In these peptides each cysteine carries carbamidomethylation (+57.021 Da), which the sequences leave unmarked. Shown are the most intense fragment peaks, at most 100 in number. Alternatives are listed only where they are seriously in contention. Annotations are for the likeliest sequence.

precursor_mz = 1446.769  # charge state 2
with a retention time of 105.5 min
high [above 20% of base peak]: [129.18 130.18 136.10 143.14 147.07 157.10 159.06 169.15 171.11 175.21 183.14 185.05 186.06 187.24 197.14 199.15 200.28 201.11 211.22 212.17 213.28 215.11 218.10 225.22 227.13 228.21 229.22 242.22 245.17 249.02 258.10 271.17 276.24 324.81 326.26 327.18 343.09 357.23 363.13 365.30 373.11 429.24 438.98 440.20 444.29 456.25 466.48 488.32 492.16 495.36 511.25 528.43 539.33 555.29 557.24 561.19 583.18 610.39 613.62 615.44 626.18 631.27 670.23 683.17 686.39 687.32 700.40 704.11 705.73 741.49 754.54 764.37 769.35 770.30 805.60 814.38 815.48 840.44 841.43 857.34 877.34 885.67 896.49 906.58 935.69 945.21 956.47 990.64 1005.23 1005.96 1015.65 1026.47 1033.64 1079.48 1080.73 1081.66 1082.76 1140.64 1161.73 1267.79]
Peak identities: y1 +K at 147.07; y2 +E at 276.24; y4 +IV at 488.32; y6 +PD at 700.40; y7 +N at 814.38; y9 +AA at 956.47; y11 +AL at 1140.64; b2 +GL at 171.11; b3 +A at 242.22; b6 +LVR at 610.39; b8 +DD at 840.44; b10 +SV at 1026.47; b12 +IQ at 1267.79; y1-H2O at 129.18; a2 at 143.14; y17²⁺ or b17²⁺ at 877.34
Peptide call: GLALVRDDSVIQAAVDEALAANPDIVEK (confidence 99%)
PTMs: none
Formula: C125H210N34O44
Explained intensity: 16%
Protein match: Aspartyl/glutamyl-tRNA(Asn/Gln) amidotransferase subunit B (gatB, A0QUX1)
Protein positions: 436-463
Taxon: Mycolicibacterium smegmatis
Precursor neutral mass: 2891.523 Da

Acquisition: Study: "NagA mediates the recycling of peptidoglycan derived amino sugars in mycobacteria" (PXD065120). Material from Mycolicibacterium smegmatis was analysed. Sample conditions: material: whole cells; medium: Middlebrook 7H9; time: mid-exponential phase (OD600 0.8); genotype: wild type. Proteins were proteolysed with trypsin. Spectrometer: Orbitrap Fusion. Fragments were measured at unit resolution, so match them within 0.5 m/z.